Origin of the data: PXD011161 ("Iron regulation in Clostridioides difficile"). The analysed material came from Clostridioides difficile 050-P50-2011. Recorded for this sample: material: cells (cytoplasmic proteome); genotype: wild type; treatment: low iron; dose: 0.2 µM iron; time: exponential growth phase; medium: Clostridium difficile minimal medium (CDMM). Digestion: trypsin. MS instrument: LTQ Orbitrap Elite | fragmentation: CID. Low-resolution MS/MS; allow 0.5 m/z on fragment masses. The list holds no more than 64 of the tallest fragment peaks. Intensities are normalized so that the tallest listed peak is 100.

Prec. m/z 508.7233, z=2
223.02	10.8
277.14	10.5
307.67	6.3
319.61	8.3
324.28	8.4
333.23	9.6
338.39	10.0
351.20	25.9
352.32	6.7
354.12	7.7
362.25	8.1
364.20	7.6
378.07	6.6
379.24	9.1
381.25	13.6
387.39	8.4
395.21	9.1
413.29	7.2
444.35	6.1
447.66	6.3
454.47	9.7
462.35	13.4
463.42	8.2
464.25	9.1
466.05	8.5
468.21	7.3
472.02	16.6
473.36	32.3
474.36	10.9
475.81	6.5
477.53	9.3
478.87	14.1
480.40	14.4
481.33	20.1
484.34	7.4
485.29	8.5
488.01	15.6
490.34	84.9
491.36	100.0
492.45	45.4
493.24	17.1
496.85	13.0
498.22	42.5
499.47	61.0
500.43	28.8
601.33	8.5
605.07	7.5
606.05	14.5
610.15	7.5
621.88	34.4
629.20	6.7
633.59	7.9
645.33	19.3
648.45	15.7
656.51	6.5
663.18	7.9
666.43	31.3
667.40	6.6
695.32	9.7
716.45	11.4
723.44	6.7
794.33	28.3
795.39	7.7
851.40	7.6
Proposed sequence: EIEFFQGM(+15.99) - very high
Monoisotopic mass: 1015.4321 Da
Precursor error: -0.0 ppm
Cleavages seen: 5 of 7
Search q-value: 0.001
From protein: Large ribosomal subunit protein uL23 (rplW, Q18CF8)
Position in protein: 89-96
Peak identities: y2 +GM(+15.99) at 223.02; y3 +Q at 351.20; y4 +F at 498.22; y5 +F at 645.33; b5 at 666.43; b6 +Q at 794.33; b7 +G at 851.40; y3-H2O at 333.23; b3-H2O at 354.12; precursor-H2O++ at 499.47; y3 M+1 at 352.32; b5 M+1 at 667.40; b6 M+1 at 795.39